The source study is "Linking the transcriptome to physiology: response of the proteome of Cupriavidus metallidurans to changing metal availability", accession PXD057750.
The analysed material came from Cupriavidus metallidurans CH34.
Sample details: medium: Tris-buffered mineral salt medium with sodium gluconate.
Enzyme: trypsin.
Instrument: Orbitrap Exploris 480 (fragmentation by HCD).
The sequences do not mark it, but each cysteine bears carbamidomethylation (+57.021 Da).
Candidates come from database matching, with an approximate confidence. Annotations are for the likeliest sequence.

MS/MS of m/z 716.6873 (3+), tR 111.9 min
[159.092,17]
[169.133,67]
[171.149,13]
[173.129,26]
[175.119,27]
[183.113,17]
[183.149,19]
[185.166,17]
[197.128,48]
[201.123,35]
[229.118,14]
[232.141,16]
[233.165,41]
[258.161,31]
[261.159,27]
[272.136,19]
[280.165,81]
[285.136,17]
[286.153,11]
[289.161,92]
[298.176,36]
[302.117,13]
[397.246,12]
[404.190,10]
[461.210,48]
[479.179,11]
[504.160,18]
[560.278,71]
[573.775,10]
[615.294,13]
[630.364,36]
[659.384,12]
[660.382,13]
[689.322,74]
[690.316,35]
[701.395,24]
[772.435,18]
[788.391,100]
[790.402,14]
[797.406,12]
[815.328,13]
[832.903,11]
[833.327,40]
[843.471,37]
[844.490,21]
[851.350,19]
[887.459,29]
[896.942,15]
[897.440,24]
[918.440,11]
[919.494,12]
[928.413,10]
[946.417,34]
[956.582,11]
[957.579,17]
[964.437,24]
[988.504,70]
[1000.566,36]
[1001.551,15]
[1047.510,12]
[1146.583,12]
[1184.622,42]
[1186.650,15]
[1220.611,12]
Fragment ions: 175.119 y_1 +R | 289.161 y_2 +N | 404.190 y_3 +D | 461.210 y_4 +G | 560.278 y_5 +V | 689.322 y_6 +E | 788.391 y_7 +V | 887.459 y_8 +V | 988.504 y_9 +T | 1184.622 y_11 +PV | 261.159 b_2 +IF | 851.350 b_8 | 964.437 b_9 +I | 272.136 y_2-17 | 833.327 b_8-18 | 946.417 b_9-18 | 233.165 a_2 | 169.133 int. PV-28 | 173.129 int. SI-28 | 183.113 int. SI-18 | 197.128 int. PV | 201.123 int. SI | 229.118 int. VE | 280.165 int. SIP-18 | 298.176 int. SIP | 397.246 int. SIPV | 479.179 int. FTDD
Leading candidate: IFTDDGDSIPVTVVEVGDNR
Reliability: high, 99%
Close rivals: none found
Matched intensity: 63% | Bonds covered: 12 of 19 | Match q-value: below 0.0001 | Protein match: Large ribosomal subunit protein uL3 (rplC, Q1LI37) | Taxon: Cupriavidus metallidurans | Neutral mass: 2147.040 Da